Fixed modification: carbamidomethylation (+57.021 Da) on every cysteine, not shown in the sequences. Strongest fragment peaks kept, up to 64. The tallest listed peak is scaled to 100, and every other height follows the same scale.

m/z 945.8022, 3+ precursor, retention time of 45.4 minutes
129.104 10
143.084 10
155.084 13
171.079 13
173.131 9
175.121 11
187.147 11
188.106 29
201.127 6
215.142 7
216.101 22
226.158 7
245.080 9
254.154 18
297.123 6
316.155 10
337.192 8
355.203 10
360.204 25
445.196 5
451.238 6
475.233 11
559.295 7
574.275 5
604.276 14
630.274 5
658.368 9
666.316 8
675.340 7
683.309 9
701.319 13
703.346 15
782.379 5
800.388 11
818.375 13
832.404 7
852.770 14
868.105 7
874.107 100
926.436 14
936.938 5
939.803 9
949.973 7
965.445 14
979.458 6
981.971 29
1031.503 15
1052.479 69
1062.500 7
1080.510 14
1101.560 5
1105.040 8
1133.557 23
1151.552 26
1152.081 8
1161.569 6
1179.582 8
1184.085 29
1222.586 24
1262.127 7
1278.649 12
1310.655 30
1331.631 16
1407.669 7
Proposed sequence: NTPGVTGFVGSAGSGSKPSPM[+15.9949]LDEEIER (0.90)
Molecular formula: C119H191N33O45S | Calculated monoisotopic mass: 2834.3393 Da | Backbone bonds with an ion: 11 of 27 | Source protein: Transcription termination/antitermination protein NusG (nusG, A0A1D2L4X2) | Protein positions: 81-108 | Protein's organism: Brochothrix thermosphacta
Ion assignments: 175.12 (y1), 675.34 (y5), 574.28 (y9^2), 1331.63 (y11), 666.32 (y11^2), 981.97 (y19^2), 1031.50 (y20^2), 1105.04 (y21^2), 1133.56 (y22^2), 1184.09 (y23^2), 1262.13 (y25^2), 1310.66 (y26^2), 874.11 (y26^3), 216.10 (b2), 949.97 (y19-64^2), 1101.56 (y22-64^2), 1152.08 (y23-64^2), 1278.65 (y26-64^2), 451.24 (b5-18), 188.11 (a2), 939.80 (p-18^3), 254.15 (internal PGV), 355.20 (internal TPGV), 559.30 (internal PGVTGF)

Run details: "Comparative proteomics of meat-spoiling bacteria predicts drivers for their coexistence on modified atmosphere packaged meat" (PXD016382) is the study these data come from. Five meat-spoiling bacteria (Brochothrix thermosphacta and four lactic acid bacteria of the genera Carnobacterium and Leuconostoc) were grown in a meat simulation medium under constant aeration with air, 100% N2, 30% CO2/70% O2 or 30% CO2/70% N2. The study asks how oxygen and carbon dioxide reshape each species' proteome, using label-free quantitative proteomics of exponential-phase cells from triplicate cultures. Sample details: material: bacterial cells; medium: meat simulation medium; time: exponential growth phase. Peptides were generated by digestion with trypsin. Instrument and fragmentation method: Q Exactive HF-X, HCD.